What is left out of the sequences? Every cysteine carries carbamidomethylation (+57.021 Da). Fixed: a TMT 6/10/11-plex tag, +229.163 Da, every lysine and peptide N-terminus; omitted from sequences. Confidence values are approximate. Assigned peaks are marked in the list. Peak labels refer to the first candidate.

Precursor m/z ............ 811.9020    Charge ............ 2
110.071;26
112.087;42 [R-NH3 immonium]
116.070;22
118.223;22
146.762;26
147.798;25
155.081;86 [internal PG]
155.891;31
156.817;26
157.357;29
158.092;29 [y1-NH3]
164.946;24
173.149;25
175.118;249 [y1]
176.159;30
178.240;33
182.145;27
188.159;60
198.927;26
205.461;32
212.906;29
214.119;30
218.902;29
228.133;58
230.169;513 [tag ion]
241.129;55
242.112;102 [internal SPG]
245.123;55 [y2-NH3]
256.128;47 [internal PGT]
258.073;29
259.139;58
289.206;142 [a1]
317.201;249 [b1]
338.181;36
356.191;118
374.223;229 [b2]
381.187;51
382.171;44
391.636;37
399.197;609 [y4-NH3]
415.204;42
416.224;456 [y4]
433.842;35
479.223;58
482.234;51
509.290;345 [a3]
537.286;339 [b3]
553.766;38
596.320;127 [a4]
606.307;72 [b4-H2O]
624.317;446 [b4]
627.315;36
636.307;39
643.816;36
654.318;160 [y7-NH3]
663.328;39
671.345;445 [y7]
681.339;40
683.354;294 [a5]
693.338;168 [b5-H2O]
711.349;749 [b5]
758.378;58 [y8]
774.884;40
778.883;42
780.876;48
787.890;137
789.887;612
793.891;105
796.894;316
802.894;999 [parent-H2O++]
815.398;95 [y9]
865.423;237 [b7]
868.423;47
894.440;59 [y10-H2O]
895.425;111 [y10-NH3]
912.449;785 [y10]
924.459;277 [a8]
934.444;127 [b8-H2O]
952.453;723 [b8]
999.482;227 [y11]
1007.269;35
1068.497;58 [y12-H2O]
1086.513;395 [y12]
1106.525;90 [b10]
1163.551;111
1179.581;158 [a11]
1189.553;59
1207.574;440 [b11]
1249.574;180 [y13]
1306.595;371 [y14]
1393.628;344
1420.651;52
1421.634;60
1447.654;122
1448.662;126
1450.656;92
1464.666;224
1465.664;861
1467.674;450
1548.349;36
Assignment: SGYSSPGSPGTPGSR
Confidence: 0.99
Formula: C65[13C]4H108N19[15N]O25
Bonds covered: 11 of 14
Source protein: Microtubule-associated protein (MAPT, A0ABI7XG37)
Residues: 589-603
Organism: Felis catus
Precursor neutral mass: 1621.789 Da
Order not shown by the fragments: P9-G10, P12-S14

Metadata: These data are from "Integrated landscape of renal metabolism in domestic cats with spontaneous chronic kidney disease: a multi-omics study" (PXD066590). The biological source of the sample is Felis catus. Recorded for this sample: material: kidney cortex. The enzyme used for digestion was trypsin. Data acquired on Orbitrap Fusion Lumos.